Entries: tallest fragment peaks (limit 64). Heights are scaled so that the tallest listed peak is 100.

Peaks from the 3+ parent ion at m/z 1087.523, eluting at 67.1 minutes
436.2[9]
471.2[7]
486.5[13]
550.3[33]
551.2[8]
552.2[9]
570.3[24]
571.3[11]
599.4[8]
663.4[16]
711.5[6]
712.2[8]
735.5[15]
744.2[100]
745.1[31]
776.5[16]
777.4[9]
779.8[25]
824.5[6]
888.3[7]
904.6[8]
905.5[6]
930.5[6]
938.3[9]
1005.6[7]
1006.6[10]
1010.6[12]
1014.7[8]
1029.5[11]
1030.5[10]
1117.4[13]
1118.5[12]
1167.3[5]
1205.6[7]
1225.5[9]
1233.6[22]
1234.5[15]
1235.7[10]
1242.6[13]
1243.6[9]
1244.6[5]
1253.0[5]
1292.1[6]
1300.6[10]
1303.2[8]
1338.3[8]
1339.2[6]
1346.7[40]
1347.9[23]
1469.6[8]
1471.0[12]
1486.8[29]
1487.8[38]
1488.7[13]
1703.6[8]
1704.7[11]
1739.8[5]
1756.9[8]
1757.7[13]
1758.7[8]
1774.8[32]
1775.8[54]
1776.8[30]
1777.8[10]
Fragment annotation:
* 436.2 = y3+
* 550.3 = y4+
* 663.4 = y5+
* 776.5 = y6+
* 1005.6 = y8+
* 1233.6 = y10+
* 1486.8 = y13+
* 744.2 = y13++
* 471.2 = b4+
* 570.3 = b5+
* 930.5 = b9+
* 1029.5 = b10+
* 1242.6 = b12+
* 1703.6 = b16+
* 1774.8 = b17+
* 1014.7 = b20++
* 1756.9 = b17-H2O+
* 1757.7 = b17-NH3+
* 551.2 = y4+ isotope
* 571.3 = b5+ isotope
* 777.4 = y6+ isotope
* 1234.5 = y10+ isotope
* 1243.6 = b12+ isotope
* 1758.7 = b17-NH3+ isotope
Candidates, best first:
- DLQNVSTGDVNVEM(ox)NAAPGVDLTQLLNNM(ox)R | very high, 99%
Modifications: oxidation on M14 and oxidation on M29 | Formula: C133H222N40O51S2 | Calculated mass: 3259.5449 Da | Explained intensity: 44% | Cleavages seen: 13 of 29 | Protein: Keratin, type I cytoskeletal 10 (Krt10, P02535) | Taxon: Mus musculus

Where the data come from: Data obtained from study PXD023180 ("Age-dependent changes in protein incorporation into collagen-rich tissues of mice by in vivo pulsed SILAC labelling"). In terms of species, the sample is from Mus musculus. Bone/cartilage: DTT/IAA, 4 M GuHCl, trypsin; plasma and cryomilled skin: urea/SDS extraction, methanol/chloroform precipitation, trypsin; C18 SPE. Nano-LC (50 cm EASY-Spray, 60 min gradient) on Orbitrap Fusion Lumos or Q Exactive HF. The sample: treatment: pulsed SILAC heavy lysine diet. Proteolysis was carried out with trypsin. Peptides were fragmented with CID. Expect fragment mass errors of up to 0.5 m/z.